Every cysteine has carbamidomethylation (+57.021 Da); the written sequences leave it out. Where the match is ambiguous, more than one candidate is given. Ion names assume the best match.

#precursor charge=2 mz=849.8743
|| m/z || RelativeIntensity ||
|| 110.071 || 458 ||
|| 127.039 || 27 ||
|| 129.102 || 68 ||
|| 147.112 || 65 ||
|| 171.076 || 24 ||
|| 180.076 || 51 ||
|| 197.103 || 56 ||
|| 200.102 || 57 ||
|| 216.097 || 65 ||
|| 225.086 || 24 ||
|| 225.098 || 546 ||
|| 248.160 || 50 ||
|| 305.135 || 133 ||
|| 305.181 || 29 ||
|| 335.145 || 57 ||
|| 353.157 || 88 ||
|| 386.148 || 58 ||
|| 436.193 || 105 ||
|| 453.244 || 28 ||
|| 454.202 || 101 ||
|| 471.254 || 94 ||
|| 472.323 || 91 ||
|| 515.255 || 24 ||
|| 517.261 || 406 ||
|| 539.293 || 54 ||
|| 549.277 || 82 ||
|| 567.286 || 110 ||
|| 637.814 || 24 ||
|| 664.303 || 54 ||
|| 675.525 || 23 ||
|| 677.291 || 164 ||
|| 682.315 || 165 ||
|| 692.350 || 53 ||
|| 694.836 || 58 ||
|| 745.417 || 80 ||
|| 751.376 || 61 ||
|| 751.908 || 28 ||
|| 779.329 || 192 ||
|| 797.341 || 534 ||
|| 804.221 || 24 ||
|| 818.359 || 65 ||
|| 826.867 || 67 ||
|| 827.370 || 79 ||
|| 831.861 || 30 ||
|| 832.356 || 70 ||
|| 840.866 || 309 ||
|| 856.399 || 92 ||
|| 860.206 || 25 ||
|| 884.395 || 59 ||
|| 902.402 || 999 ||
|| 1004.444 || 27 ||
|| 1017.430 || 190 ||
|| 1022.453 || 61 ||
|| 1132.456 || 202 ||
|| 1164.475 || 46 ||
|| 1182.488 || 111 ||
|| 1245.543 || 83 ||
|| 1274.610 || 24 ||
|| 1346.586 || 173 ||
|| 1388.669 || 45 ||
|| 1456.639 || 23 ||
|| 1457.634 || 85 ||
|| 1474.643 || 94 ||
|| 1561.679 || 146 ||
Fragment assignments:
ion	m/z
Imm-H	110.071
y1-H2O	129.102
y1	147.112
a2	197.103
int. SQ	216.097
b2	225.098
y2	248.160
y3	305.181
b3-H2O	335.145
b3	353.157
int. PQC	386.148
b4-H2O	436.193
b4	454.202
y5	517.261
a5	539.293
b5-H2O	549.277
b5	567.286
b6-H2O	664.303
y6	677.291
b6	682.315
b7-H2O	779.329
b7	797.341
precursor-H2O(2+)	840.866
y8-H2O	884.395
y8	902.402
b9-H2O	1004.444
y9	1017.430
b9	1022.453
y10	1132.456
b10-H2O	1164.475
b10	1182.488
y11	1245.543
y12	1346.586
y13-H2O	1456.639
y13	1474.643
y14	1561.679
Candidate: HSQTIDDPQCPS(fo)GTK (0.85)
Modified residues: formylation on S12; Monoisotopic mass: 1697.7315 Da; Precursor mass error: +1.5 ppm; Backbone bonds with an ion: 12 of 14; Taxon: Homo sapiens

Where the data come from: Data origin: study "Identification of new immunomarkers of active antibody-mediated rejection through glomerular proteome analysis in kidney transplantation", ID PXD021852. In terms of species, the sample is from Homo sapiens. Experimental condition: material: laser-microdissected glomeruli from FFPE kidney allograft biopsy. Digestion protease: trypsin. The measurements were made on Orbitrap Fusion Lumos.